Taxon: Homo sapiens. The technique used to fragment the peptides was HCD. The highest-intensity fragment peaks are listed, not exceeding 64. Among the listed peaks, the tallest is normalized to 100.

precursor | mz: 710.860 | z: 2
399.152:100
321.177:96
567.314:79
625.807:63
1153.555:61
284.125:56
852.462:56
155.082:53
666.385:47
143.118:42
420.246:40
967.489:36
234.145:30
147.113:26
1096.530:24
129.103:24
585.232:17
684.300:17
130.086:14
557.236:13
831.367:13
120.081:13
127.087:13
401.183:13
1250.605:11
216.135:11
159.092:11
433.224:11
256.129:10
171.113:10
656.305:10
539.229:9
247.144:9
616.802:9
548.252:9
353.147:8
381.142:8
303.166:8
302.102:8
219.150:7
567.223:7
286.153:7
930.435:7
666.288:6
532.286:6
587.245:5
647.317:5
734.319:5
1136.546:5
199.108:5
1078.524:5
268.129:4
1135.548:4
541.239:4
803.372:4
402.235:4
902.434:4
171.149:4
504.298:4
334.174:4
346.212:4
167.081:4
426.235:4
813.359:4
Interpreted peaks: 147.113 [y1 +K], 234.145 [y2 +S], 321.177 [y3 +S], 420.246 [y4 +V], 567.314 [y5 +F], 666.385 [y6 +V], 852.462 [y7 +W], 967.489 [y8 +D], 1096.530 [y9 +E], 1153.555 [y10 +G], 1250.605 [y11 +P], 625.807 [y11 2+], 171.113 [b2 +GL], 129.103 [y1-H2O], 130.086 [y1-NH3], 216.135 [y2-H2O], 303.166 [y3-H2O], 402.235 [y4-H2O], 1078.524 [y9-H2O], 1135.548 [y10-H2O], 616.802 [y11-H2O 2+], 143.118 [a2], 127.087 [int. PG-CO], 155.082 [int. PG], 219.150 [int. VF-CO], 247.144 [int. VF], 284.125 [int. PGE], 286.153 [int. WV], 334.174 [int. FVS], 346.212 [int. VFV], 399.152 [int. PGED], 401.183 [int. DWV], 433.224 [int. WVF], 548.252 [int. DWVF], 585.232 [int. PGEDW], 684.300 [int. PGEDWV], 120.081 [F immonium], 159.092 [W immonium], 1136.546 [y10-H2O isotope]
Leading candidate: GLPGEDWVFVSSK
Assignment confidence: secure
Intensity explained: 87%
Protein match: GDP-L-fucose synthase (GFUS, Q13630)
Taxon: Homo sapiens
Residues whose order the peaks leave open: G1-L2